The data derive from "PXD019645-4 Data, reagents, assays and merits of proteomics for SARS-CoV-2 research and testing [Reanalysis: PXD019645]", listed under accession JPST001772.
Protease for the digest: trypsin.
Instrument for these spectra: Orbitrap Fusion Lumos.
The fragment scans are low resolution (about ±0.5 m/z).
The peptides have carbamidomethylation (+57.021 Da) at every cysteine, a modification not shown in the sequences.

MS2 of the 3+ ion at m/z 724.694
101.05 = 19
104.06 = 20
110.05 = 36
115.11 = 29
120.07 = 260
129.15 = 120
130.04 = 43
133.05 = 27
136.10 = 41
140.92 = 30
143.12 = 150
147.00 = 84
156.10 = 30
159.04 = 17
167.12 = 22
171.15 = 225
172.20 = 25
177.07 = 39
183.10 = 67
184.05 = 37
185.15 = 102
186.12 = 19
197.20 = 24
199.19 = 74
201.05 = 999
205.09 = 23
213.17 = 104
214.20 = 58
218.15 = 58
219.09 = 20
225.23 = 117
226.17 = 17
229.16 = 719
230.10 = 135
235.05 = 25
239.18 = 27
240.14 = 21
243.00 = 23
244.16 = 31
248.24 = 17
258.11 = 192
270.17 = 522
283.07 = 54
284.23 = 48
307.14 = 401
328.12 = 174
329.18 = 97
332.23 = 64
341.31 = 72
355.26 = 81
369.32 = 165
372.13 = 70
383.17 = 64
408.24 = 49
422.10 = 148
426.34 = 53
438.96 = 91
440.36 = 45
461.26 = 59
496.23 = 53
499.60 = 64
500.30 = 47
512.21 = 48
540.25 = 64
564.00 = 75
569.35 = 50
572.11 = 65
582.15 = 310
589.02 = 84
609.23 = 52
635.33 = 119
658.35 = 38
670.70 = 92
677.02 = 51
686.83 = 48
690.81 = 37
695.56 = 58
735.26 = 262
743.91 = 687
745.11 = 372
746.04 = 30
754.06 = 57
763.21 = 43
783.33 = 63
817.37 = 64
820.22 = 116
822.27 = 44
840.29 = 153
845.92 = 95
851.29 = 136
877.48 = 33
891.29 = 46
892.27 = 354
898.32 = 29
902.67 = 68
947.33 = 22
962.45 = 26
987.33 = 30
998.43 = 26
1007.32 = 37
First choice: HQVMINQFVLAAGCAADQAK (95%)
Calculated mass: 2171.0616 Da
Matched intensity: 22%
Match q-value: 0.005
Residues whose order the peaks leave open: H1-M4, N6-Q7, V9-L10, C14-A16, D17-Q18
Matched peaks:
201.05,y(2)-NH3
120.07,immonium F
328.12,y(3)-H2O
851.29,b(7)
129.15,y(1)-H2O
820.22,y(8)
147.00,y(1)
461.26,y(4)
218.15,y(2)
496.23,b(4)
609.23,b(5)
891.29,y(9)
763.21,y(7)
962.45,y(10)
998.43,b(8)
104.06,immonium M